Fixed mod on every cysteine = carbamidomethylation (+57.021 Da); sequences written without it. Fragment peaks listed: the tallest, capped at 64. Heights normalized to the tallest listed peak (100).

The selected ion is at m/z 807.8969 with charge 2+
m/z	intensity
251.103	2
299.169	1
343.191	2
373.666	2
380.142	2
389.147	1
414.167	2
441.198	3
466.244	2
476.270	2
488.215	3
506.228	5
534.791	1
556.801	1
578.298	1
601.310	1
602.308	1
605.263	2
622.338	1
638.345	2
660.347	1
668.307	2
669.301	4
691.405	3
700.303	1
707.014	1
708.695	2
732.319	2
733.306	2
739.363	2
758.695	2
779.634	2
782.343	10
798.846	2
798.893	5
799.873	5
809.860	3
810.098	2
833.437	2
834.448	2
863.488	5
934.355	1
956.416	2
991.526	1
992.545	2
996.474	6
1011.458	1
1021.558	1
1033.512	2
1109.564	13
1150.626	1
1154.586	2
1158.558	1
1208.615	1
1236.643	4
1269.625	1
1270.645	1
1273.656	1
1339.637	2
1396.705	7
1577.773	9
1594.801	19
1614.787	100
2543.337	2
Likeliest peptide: SMSTVLK[hydroxyisobutyryl]NSDGSFR (90%)
Molecular formula: C67H111N19O25S; Calculated monoisotopic mass: 1613.7719 Da; Error: +4.5 ppm; Share of listed intensity explained: 56%; Backbone bonds with an ion: 7 of 13; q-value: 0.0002; Precursor neutral mass: 1613.779 Da; Residues the ladder does not order: S1-M2, S3-T4, S9-D10, G11-R14
Fragment assignments: [(389.147, "b4-H2O"), (466.244, "y4"), (488.215, "b5-H2O"), (506.228, "b5"), (601.310, "b6-H2O"), (668.307, "y6"), (782.343, "y7"), (798.893, "precursor-H2O^2"), (833.437, "b7"), (996.474, "y8"), (1109.564, "y9"), (1208.615, "y10"), (1396.705, "y12"), (1614.787, "precursor")]

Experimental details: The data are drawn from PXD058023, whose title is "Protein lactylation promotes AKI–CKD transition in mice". This sample is of Mus musculus origin. Recorded for this sample: material: kidney. Proteins were proteolysed with trypsin. What were the spectra measured on? timsTOF Pro. The peak lists were processed by MaxQuant, which moves fragments of known charge to their 1+ m/z.